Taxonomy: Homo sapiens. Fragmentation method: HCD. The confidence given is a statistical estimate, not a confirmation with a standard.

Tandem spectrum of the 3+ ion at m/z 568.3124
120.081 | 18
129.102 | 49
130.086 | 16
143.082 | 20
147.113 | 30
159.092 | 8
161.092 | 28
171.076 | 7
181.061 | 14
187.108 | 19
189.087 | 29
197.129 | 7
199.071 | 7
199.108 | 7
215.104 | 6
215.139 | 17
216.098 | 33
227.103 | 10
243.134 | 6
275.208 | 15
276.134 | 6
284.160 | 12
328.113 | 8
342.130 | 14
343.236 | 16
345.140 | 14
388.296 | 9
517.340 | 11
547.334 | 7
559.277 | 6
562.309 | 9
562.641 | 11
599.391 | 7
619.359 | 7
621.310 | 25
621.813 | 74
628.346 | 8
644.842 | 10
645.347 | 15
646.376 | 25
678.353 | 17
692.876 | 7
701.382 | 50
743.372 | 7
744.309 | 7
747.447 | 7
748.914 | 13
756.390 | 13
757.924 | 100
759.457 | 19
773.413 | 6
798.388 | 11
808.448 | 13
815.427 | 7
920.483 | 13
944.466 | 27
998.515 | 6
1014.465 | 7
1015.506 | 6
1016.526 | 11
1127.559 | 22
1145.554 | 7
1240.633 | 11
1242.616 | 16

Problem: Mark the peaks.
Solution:
y1-H2O 129.10
y1-NH3 130.09
y1 147.11
a2 161.09
b2-H2O 171.08
b2 189.09
internal TL-H2O 197.13
internal TL 215.14
internal EL 243.13
y2 275.21
b3-H2O 284.16
y3 388.30
y4 517.34
prec-H2O^3 562.31
prec-NH3^3 562.64
y10^2 644.84
y5 646.38
y11-NH3^2 692.88
y11^2 701.38
y12-H2O^2 748.91
y12^2 757.92
y6 759.46
y13^2 808.45
b7 815.43
b8 944.47

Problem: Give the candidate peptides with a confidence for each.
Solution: STLLRDEELEEIKK
P(correct): 0.99

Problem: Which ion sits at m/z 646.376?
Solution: m/z 646.376 = y5; the last 5 residues (EEIKK), charge 1+.